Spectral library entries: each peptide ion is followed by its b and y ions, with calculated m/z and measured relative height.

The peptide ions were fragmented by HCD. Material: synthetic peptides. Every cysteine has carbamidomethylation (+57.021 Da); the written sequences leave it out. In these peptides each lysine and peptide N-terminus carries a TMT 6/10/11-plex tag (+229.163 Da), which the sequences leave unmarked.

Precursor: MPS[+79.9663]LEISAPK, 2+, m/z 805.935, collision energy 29
	361.211,100 [b1]
	376.276,18 [y1]
	458.263,2 [b2]
	473.328,64 [y2]
	544.366,13 [y3]
	625.833,3 [y9++]
	631.398,28 [y4]
	744.482,17 [y5]
	867.388,4 [b5]
	873.524,9 [y6]
	980.473,6 [b6]
	986.608,13 [y7]
	1250.660,10 [y9]

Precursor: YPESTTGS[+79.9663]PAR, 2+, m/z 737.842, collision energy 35
	175.119,49 [y1]
	343.209,87 [y3]
	393.234,100 [b1]
	490.286,2 [b2]
	619.329,15 [b3]
	706.361,7 [b4]
	807.409,8 [b5]
	856.356,2 [y8]
	908.456,10 [b6]
	965.478,5 [b7]
	1082.451,10 [y10]
	1300.566,3 [b10]

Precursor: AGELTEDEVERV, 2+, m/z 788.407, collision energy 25
	274.187,25 [y2]
	301.207,17 [b1]
	358.229,5 [b2]
	403.230,9 [y3]
	487.271,30 [b3]
	502.298,28 [y4]
	600.355,12 [b4]
	631.341,100 [y5]
	701.403,7 [b5]
	729.867,46 [b11++]
	746.368,19 [y6]
	830.446,28 [b6]
	945.473,79 [b7]
	976.458,10 [y8]
	1074.515,31 [b8]
	1089.542,12 [y9]
	1173.584,9 [b9]
	1275.606,9 [y11]
	1302.626,17 [b10]

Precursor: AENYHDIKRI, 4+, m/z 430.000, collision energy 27
	337.548,5 [y6+++]
	379.776,3 [y4++]
	391.903,3 [y7+++]
	430.250,100 [b2]
	437.290,12 [y5++]
	480.225,1 [b6++]
	505.819,10 [y6++]
	544.293,6 [b3]
	707.356,2 [b4]